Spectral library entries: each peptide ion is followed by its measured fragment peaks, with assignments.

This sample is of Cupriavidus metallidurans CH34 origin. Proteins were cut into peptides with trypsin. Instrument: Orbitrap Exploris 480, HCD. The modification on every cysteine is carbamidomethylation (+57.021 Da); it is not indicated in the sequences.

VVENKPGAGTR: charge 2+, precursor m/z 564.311
120.0813,"10.9"
128.1549,"4.2"
129.1018,"51.6"
136.0764,"10.8"
147.1132,"5.5"
165.0677,"4.1"
171.1490,"45.0" = a2
175.1188,"17.3" = y1
192.1898,"4.2"
199.1437,"24.0" = b2
219.1494,"6.1"
226.0811,"6.6"
226.1189,"11.9" = internal PGA
229.1204,"4.6"
243.1448,"8.7" = internal NK
279.6521,"5.5" = y6++
313.3743,"4.5"
329.1919,"7.5"
337.1491,"16.3"
354.1784,"5.4"
400.7207,"5.8" = y8++
405.2401,"4.4"
456.2390,"7.4" = y9-H2O++
498.2581,"4.9"
514.7803,"9.6" = y10++
555.7988,"5.9" = precursor-NH3++
558.2996,"100.0" = y6
686.3906,"7.9" = y7
800.4324,"18.2" = y8
912.4424,"5.0" = y9-NH3
929.4784,"32.7" = y9
Probability correct: 99%

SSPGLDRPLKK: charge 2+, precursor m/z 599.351
129.0659,"9.4"
129.1022,"63.9" = y1-H2O
130.0860,"22.8" = y1-NH3
134.0448,"11.0"
136.0755,"6.5"
145.0967,"6.6"
147.0762,"20.0" = a2
147.1124,"41.5" = y1
155.0812,"16.0"
169.1340,"6.3"
171.0921,"10.3"
173.0920,"12.2"
175.0710,"16.6" = b2
175.1187,"9.5"
185.1286,"5.4"
186.1235,"20.5"
200.1384,"23.7"
203.0661,"6.7"
217.0817,"10.4"
221.1030,"15.3"
228.1343,"8.9"
235.0923,"42.7"
249.0981,"33.7"
273.1548,"6.2"
288.1193,"10.4"
323.2082,"10.0"
343.1975,"7.3"
351.2006,"14.2"
357.2512,"9.2"
378.1419,"15.4"
383.1940,"6.6" = internal PGLD
438.2348,"8.9"
439.2653,"18.0"
448.2714,"7.7"
503.3162,"6.8" = y9-H2O++
503.8087,"9.1" = y9-NH3++
509.2712,"5.4"
512.3183,"100.0" = y9++
512.7281,"5.6"
555.8354,"6.5" = y10++
578.2865,"5.8"
590.3055,"9.0"
591.3104,"9.5"
622.3598,"9.0"
641.4457,"7.2" = y5
653.4320,"14.9"
654.4436,"6.7"
706.3380,"8.0"
749.4300,"5.8"
756.4728,"9.3" = y6
780.4609,"10.6"
781.4310,"11.2"
819.4172,"13.9"
869.5517,"6.8" = y7
877.5203,"17.2"
894.5020,"9.6"
895.5273,"8.5"
926.5806,"25.9" = y8
948.4663,"10.8"
965.5439,"11.5"
969.5206,"11.4"
1023.6407,"25.9"
1024.6295,"9.7"
1051.5804,"8.3" = b10
Probability correct: 99%

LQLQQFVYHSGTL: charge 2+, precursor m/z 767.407
159.0924,"6.4"
166.0524,"5.9"
169.0969,"9.1"
175.1190,"12.1"
177.2702,"5.4"
178.5631,"4.9"
183.1479,"7.1"
187.1446,"6.4"
197.1282,"9.5"
201.1241,"7.2"
214.1536,"6.8" = a2
215.1394,"10.9" = y2-H2O
216.0986,"7.1"
225.1001,"9.5" = internal HS
225.1232,"25.6" = b2-NH3
229.1167,"8.0"
235.1080,"9.0"
242.1202,"7.7"
242.1502,"100.0" = b2
244.0932,"10.2"
246.1558,"8.6"
257.1234,"7.7" = internal QQ
276.0991,"10.2"
301.1299,"13.5" = internal YH
305.1836,"11.3"
355.2324,"13.6" = b3
370.2065,"8.0" = internal QLQ
420.2093,"8.0"
458.2466,"6.3"
463.2185,"7.5"
488.2383,"7.2"
496.2451,"8.4" = y5-H2O
514.2578,"27.4" = y5
515.2692,"6.2"
545.3089,"7.2"
547.2637,"7.9" = internal FVYH
635.7410,"6.8"
677.3292,"32.5" = y6
774.3506,"7.1"
776.3991,"11.7" = y7
850.4777,"9.6"
923.4579,"11.3" = y8
1020.5725,"13.2"
1021.5933,"8.2"
1029.5570,"7.2"
1034.4929,"12.9" = y9-NH3
1063.4978,"8.3"
1161.5682,"7.9" = y10-H2O
1162.5693,"9.2" = y10-NH3
1179.5892,"9.8" = y10
1231.5759,"8.3"
1292.6599,"8.7" = y11
Probability correct: 99%